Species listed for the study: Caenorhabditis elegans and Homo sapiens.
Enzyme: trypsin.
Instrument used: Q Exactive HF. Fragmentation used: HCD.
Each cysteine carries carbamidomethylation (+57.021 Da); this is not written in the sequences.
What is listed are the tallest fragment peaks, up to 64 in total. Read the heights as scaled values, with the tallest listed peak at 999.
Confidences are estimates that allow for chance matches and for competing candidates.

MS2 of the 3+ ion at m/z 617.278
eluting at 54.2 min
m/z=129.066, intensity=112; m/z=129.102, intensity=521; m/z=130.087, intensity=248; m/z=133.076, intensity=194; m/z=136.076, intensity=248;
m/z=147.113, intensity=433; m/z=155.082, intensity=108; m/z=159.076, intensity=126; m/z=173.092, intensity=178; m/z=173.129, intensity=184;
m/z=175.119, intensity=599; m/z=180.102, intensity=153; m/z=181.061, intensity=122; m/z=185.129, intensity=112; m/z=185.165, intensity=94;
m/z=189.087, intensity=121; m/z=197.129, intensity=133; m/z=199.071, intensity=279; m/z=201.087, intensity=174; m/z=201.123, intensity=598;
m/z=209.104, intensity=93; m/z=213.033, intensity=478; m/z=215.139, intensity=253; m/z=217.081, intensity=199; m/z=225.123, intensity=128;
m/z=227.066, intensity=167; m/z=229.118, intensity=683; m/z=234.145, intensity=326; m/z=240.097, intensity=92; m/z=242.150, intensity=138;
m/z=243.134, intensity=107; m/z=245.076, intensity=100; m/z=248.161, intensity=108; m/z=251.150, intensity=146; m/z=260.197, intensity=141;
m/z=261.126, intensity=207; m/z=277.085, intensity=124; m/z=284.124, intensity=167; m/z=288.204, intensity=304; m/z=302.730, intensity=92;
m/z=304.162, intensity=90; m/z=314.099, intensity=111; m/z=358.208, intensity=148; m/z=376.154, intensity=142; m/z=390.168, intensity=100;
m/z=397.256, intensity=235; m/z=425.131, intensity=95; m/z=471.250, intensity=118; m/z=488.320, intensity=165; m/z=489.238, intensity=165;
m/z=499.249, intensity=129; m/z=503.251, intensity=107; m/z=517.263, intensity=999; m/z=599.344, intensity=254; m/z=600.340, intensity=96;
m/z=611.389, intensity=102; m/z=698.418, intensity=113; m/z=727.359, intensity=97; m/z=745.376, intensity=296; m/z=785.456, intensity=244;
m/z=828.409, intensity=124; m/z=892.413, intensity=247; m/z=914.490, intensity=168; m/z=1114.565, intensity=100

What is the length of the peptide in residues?
The peptide is 16 residues long.

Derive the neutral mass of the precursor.
In daltons, 1848.812, from (m/z − 1.00728) × 3.

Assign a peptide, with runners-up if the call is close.
EDSEQM[+15.9949]AEESSTLHLK [very high]

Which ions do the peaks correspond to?
m/z 129.102: y1-18
m/z 130.087: y1-17
m/z 147.113: y1
m/z 217.081: a2
m/z 227.066: b2-18
m/z 245.076: b2
m/z 260.197: y2
m/z 314.099: b3-18
m/z 397.256: y3
m/z 611.389: y5
m/z 698.418: y6
m/z 785.456: y7
m/z 914.490: y8
m/z 1114.565: y10

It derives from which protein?
Pre-mRNA-processing factor 17 (prp-17, O44729, Caenorhabditis elegans), residues 216 to 231.

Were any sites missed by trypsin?
No missed cleavages.

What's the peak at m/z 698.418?
You are looking at y6 at m/z 698.418, which corresponds to the last 6 residues (STLHLK), charge 1+.

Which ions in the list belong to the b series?
b2.